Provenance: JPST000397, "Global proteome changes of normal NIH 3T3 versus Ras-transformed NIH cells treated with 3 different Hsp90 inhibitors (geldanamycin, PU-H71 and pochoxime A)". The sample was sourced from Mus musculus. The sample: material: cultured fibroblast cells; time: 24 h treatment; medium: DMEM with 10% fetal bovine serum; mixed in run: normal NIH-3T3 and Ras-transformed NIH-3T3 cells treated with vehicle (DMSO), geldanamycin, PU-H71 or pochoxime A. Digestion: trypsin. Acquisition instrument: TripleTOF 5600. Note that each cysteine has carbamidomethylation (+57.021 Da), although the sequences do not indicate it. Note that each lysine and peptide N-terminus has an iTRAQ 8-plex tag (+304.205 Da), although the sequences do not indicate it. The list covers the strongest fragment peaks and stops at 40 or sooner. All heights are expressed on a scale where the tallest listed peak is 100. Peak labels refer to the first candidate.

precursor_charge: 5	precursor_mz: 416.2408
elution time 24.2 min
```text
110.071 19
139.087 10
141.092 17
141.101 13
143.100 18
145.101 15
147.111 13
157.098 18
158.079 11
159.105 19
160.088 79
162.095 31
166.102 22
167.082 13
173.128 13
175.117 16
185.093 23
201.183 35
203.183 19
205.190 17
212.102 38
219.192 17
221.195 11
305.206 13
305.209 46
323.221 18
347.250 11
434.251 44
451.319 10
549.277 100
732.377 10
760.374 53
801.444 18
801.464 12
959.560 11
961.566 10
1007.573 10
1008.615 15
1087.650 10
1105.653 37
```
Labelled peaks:
175.117: y1 +R
1105.653: y7
434.251: b1 +E
549.277: b2 +D
760.374: b4 +PN
1087.650: y7-H2O
732.377: a4
305.209: whole tag
Candidate: EDPNLVPSISNKR
Assignment confidence: near certain
PTMs: only the fixed ones; Molecular formula: C76[13C]14H153N25[15N]2O28; Precursor error: -5.4 ppm; Matched intensity: 35%; Bond coverage: 5 of 12; Order not shown by the fragments: P3-N4, L5-V6, P7-K12